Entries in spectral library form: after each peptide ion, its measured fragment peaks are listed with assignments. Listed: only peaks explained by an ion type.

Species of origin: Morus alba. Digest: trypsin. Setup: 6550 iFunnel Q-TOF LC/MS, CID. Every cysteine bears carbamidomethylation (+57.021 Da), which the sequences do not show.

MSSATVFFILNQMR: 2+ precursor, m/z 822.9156
72.079 40 immonium V
86.094 59 immonium L/I
104.051 39 immonium M
120.079 42 immonium F
175.116 22 y1
288.096 28 b3-H2O
434.215 40 y3
460.191 16 b5-H2O
548.257 82 y4
559.245 17 b6-H2O
661.341 57 y5
706.316 19 b7-H2O
713.871 28 y12(2+)
774.429 44 y6
813.913 32 precursor-H2O(2+)
814.393 15 precursor-NH3(2+)
921.501 60 y7
1068.562 100 y8
1167.651 29 y9
Estimated probability: 0.99